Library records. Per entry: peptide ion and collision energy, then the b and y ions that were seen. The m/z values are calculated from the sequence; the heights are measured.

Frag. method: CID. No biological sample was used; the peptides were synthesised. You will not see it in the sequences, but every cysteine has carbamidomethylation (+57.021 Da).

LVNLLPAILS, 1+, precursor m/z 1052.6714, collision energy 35
327.203	1	b3
403.255	1	y4
440.287	3	b4
500.308	100	y5
553.371	7	b5
613.392	13	y6
650.424	2	b6
721.461	28	b7
726.476	2	y7
834.545	99	b8
840.519	3	y8
939.587	3	y9
947.629	97	b9

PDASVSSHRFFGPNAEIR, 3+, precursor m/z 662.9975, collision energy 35
209.126	1	y3²⁺
213.087	11	b2
284.124	9	b3
288.203	25	y2
350.193	1	y6²⁺
371.156	4	b4
391.177	1	b8²⁺
417.246	1	y3
452.238	11	y8²⁺
469.228	7	b9²⁺
470.225	8	b5
488.283	1	y4
525.772	2	y9²⁺
542.762	8	b10²⁺
557.257	6	b6
602.326	8	y5
616.296	16	b11²⁺
644.289	4	b7
672.352	19	y11²⁺
693.333	2	b13²⁺
699.378	10	y6
715.868	19	y12²⁺
750.355	6	b14²⁺
756.400	17	y7
759.384	98	y13²⁺
781.348	3	b8
785.873	5	b15²⁺
808.918	39	y14²⁺
850.395	57	b16²⁺
852.434	76	y15²⁺
887.953	100	y16²⁺
903.468	8	y8
906.937	4	b17²⁺
937.449	4	b9
945.466	63	y17²⁺
1050.537	4	y9
1084.517	1	b10
1206.638	1	y10
1231.585	4	b11
1288.607	1	b12
1343.697	1	y11
1430.729	1	y12

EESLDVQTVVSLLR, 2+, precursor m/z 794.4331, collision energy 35
259.092	2	b2
288.203	28	y2
346.124	8	b3
394.255	2	y7²⁺
401.287	36	y3
458.285	13	y8²⁺
459.209	9	b4
488.319	54	y4
565.332	3	y10²⁺
574.235	13	b5
587.388	88	y5
665.390	49	y12²⁺
673.304	36	b6
686.456	61	y6
787.504	60	y7
801.362	5	b7
902.410	29	b8
915.562	100	y8
1001.479	23	b9
1014.631	36	y9
1100.547	11	b10
1129.658	54	y10
1187.579	26	b11
1242.742	4	y11
1300.663	20	b12
1329.774	10	y12
1413.747	12	b13
1458.816	2	y13

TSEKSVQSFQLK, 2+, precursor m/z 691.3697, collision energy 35
260.197	8	y2
318.130	4	b3
388.255	5	y3
424.211	1	b8²⁺
425.245	1	y7²⁺
446.225	11	b4
532.809	45	y9²⁺
533.257	45	b5
535.324	13	y4
561.775	3	b10²⁺
597.330	28	y10²⁺
618.317	3	b11²⁺
622.356	37	y5
632.325	17	b6
640.846	7	y11²⁺
750.414	33	y6
760.384	14	b7
847.416	7	b8
849.483	37	y7
936.515	100	y8
994.484	5	b9
1064.610	14	y9
1122.543	13	b10
1193.652	5	y10
1235.627	12	b11
1280.684	1	y11

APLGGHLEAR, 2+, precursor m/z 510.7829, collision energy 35
169.097	5	b2
175.119	2	y1
246.156	31	y2
267.145	1	b6²⁺
282.181	4	b3
313.174	3	y5²⁺
339.203	4	b4
341.685	3	y6²⁺
370.196	14	y7²⁺
375.199	8	y3
388.208	1	b8²⁺
396.224	2	b5
426.738	42	y8²⁺
475.264	100	y9²⁺
488.283	13	y4
533.283	5	b6
625.342	12	y5
646.367	6	b7
682.363	15	y6
739.385	62	y7
775.410	31	b8
846.447	3	b9
852.469	29	y8
949.521	1	y9

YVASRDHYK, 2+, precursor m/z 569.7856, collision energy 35
263.139	11	b2
289.158	2	b5²⁺
310.176	28	y2
334.176	3	b3
403.201	3	y6²⁺
415.201	26	b7²⁺
421.208	2	b4
438.720	20	y7²⁺
447.235	70	y3
488.254	21	y8²⁺
496.733	83	b8²⁺
577.309	2	b5
692.336	100	b6
718.363	6	y5
805.395	13	y6
829.395	56	b7
876.432	42	y7
975.501	6	y8
992.458	41	b8

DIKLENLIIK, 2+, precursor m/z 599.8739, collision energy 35
229.118	1	b2
260.197	6	y2
300.174	1	b5²⁺
357.195	2	b6²⁺
357.213	2	b3
365.229	1	y6²⁺
373.281	2	y3
413.737	1	b7²⁺
421.771	1	y7²⁺
470.279	11	b8²⁺
470.297	11	b4
485.818	85	y8²⁺
486.365	85	y4
526.821	1	b9²⁺
542.360	100	y9²⁺
713.383	1	b6
729.451	30	y6
826.467	4	b7
842.535	57	y7
939.551	7	b8
970.630	10	y8
1052.635	5	b9
1083.714	1	y9

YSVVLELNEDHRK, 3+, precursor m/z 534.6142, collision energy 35
220.640	1	y3²⁺
251.103	15	b2
278.154	1	y4²⁺
303.214	2	y2
342.675	1	y5²⁺
350.171	4	b3
399.696	2	y6²⁺
440.273	3	y3
449.239	7	b4
456.238	4	y7²⁺
520.760	15	y8²⁺
555.300	1	y4
562.324	2	b5
577.302	36	y9²⁺
626.836	70	y10²⁺
676.370	100	y11²⁺
684.342	1	y5
691.366	1	b6
719.886	35	y12²⁺
728.365	2	b12²⁺
798.385	1	y6
804.450	1	b7
911.469	1	y7
1047.536	1	b9
1162.563	1	b10

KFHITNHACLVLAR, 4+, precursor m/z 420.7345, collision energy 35
138.415	1	b3³⁺
175.119	5	y1
176.109	1	b4³⁺
180.124	5	y3²⁺
207.118	1	b3²⁺
229.658	4	y4²⁺
246.156	17	y2
247.806	1	b6³⁺
276.171	1	b2
286.200	2	y5²⁺
293.493	1	b7³⁺
314.184	1	b5²⁺
317.172	5	b8³⁺
351.859	1	y9³⁺
359.240	100	y3
366.215	6	y6²⁺
370.515	19	b9³⁺
385.541	3	y10³⁺
401.734	14	y7²⁺
408.210	13	b10³⁺
413.230	7	b3
439.735	11	b7²⁺
441.233	5	b11³⁺
458.309	23	y4
468.922	2	y12³⁺
470.263	2	y8²⁺
475.254	3	b8²⁺
502.606	3	b13³⁺
517.945	20	y13³⁺
526.314	1	b4
527.285	6	y9²⁺
555.269	25	b9²⁺
571.393	11	y5
577.809	19	y10²⁺
611.811	58	b10²⁺
627.361	1	b5
634.351	4	y11²⁺
661.345	14	b11²⁺
702.880	1	y12²⁺
717.887	1	b12²⁺
731.423	4	y6
741.404	1	b6
753.406	1	b13²⁺
776.414	1	y13²⁺
802.460	1	y7
878.463	1	b7
939.519	1	y8
949.500	1	b8
1109.531	1	b9

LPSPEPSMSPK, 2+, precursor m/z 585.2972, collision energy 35
211.144	8	b2
244.166	5	y2
275.139	1	y5²⁺
298.176	14	b3
323.665	4	y6²⁺
331.198	5	y3
388.186	1	y7²⁺
395.229	1	b4
436.713	34	y8²⁺
462.238	7	y4
480.229	46	y9²⁺
524.271	8	b5
528.755	100	y10²⁺
549.270	4	y5
621.324	1	b6
646.323	44	y6
708.356	1	b7
775.365	7	y7
839.397	2	b8
872.418	76	y8
926.429	7	b9
959.450	51	y9
1023.482	2	b10
1056.503	5	y10

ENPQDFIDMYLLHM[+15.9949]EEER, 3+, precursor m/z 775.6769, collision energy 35
217.106	1	y3²⁺
244.093	4	b2
281.627	1	y4²⁺
304.162	2	y2
341.146	8	b3
355.145	1	y5²⁺
423.674	2	y6²⁺
433.204	1	y3
469.204	2	b4
480.216	2	y7²⁺
536.758	6	y8²⁺
562.247	2	y4
584.231	3	b5
618.290	7	y9²⁺
683.810	7	y10²⁺
709.282	4	y5
731.299	5	b6
741.324	33	y11²⁺
797.866	42	y12²⁺
844.384	1	b7
846.341	3	y6
871.400	58	y13²⁺
882.392	2	b14²⁺
928.913	48	y14²⁺
946.913	3	b15²⁺
959.411	2	b8
959.425	2	y7
992.943	7	y15²⁺
1011.435	3	b16²⁺
1041.469	100	y16²⁺
1072.509	1	y8
1075.956	2	b17²⁺
1090.451	2	b9
1098.490	2	y17²⁺
1235.573	1	y9
1253.514	1	b10

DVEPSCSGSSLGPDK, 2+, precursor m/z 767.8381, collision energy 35
215.103	1	b2
262.140	1	y2
344.145	5	b3
359.193	2	y3
416.214	8	y4
424.211	1	y9²⁺
441.198	1	b4
504.227	1	y10²⁺
528.230	1	b5
529.298	2	y5
547.743	2	y11²⁺
596.269	100	y12²⁺
616.330	2	y6
660.790	22	y13²⁺
688.261	2	b6
703.362	1	y7
710.325	1	y14²⁺
760.384	3	y8
775.293	1	b7
832.314	1	b8
847.416	5	y9
919.346	1	b9
1006.378	1	b10
1007.446	3	y10
1094.478	2	y11
1119.462	5	b11
1176.484	2	b12
1191.531	38	y12
1273.536	1	b13
1320.574	2	y13
1388.563	1	b14

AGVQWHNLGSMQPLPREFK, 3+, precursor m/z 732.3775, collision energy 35
228.134	4	b3
290.166	1	y4²⁺
294.181	15	y2
340.169	1	b6²⁺
356.193	4	b4
395.235	2	y6²⁺
397.191	1	b7²⁺
423.224	2	y3
443.761	14	y7²⁺
453.733	3	b8²⁺
482.243	2	b9²⁺
525.759	6	b10²⁺
542.272	11	b5
573.310	13	y9²⁺
579.325	3	y4
591.280	8	b11²⁺
616.826	5	y10²⁺
645.337	26	y11²⁺
655.309	22	b12²⁺
676.378	77	y5
679.331	15	b6
701.879	2	y12²⁺
703.835	22	b13²⁺
758.901	17	y13²⁺
760.377	8	b14²⁺
789.462	9	y6
793.374	4	b7
808.904	2	b15²⁺
827.430	41	y14²⁺
886.515	100	y7
886.954	100	b16²⁺
906.458	8	b8
920.470	54	y15²⁺
951.476	83	b17²⁺
963.480	10	b9
984.499	22	y16²⁺
1014.573	7	y8
1025.010	18	b18²⁺
1034.033	11	y17²⁺
1050.512	12	b10
1062.544	1	y18²⁺
1145.614	4	y9
1181.552	7	b11
1232.646	1	y10
1289.667	3	y11
1309.611	12	b12
1402.751	1	y12
1519.747	1	b14

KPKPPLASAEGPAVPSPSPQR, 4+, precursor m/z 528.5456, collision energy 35
175.119	1	y1
183.457	1	b5³⁺
200.619	1	y3²⁺
221.151	1	b6³⁺
226.155	1	b2
244.135	1	y4²⁺
244.830	1	b7³⁺
292.661	2	y5²⁺
297.520	1	b9³⁺
303.178	1	y2
331.223	1	b6²⁺
336.177	1	y6²⁺
340.534	1	b10³⁺
354.250	1	b3
359.541	1	b11³⁺
366.742	1	b7²⁺
384.704	53	y7²⁺
391.892	2	b12³⁺
400.230	1	y3
415.571	5	b13³⁺
434.238	1	y8²⁺
445.777	2	b9²⁺
448.594	19	b14³⁺
451.303	1	b4
469.756	2	y9²⁺
480.945	1	b15³⁺
487.262	1	y4
510.298	8	b10²⁺
518.283	1	y10²⁺
538.809	2	b11²⁺
546.793	1	y11²⁺
571.317	1	b18³⁺
584.315	7	y5
587.335	1	b12²⁺
603.668	1	b19³⁺
611.315	1	y12²⁺
622.854	27	b13²⁺
629.343	1	y19³⁺
646.355	1	b20³⁺
646.833	1	y13²⁺
661.693	1	y20³⁺
671.347	1	y6
672.388	100	b14²⁺
690.349	1	y14²⁺
725.868	1	y15²⁺
732.477	1	b7
764.430	2	b16²⁺
768.400	10	y7
819.509	1	b8
867.468	1	y8
890.546	1	b9
904.999	1	b19²⁺
938.505	1	y9
943.510	1	y19²⁺
992.037	1	y20²⁺
1019.588	1	b10
1076.610	1	b11